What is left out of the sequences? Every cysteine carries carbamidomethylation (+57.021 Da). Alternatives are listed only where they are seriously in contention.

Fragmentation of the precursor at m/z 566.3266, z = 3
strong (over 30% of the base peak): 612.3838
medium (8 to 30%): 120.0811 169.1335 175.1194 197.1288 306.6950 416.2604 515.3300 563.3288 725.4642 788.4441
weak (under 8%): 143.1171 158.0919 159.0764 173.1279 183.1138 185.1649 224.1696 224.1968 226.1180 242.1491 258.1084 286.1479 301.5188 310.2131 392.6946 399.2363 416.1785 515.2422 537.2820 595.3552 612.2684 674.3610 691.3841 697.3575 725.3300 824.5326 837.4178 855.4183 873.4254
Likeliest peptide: TGEQVSLSAVLPVLQR
ID confidence: secure, 99%
Theoretical neutral mass: 1695.9519 Da; Precursor mass error: +3.6 ppm; Intensity explained: 69%; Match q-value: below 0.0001
Assignments: 158.09: y1-NH3; 159.08: b2; 169.13: int. PV-CO; 175.12: y1; 197.13: int. PV; 242.15: int. LQ; 258.11: int. EQ; 286.15: y2-NH3; 306.70: y5²⁺; 310.21: int. VLP; 399.24: y3-NH3; 416.18: b4; 416.26: y3; 515.24: b5; 515.33: y4; 595.36: y5-NH3; 612.38: y5; 697.36: b7-H2O; 725.46: y6; 824.53: y7; 855.42: b9-H2O; 873.43: b9

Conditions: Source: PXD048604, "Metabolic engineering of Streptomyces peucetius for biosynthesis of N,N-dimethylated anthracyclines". Derived from Streptomyces peucetius subsp. caesius. Proteins were cut into peptides with trypsin. The spectra come from Q Exactive HF, and fragmentation was by HCD.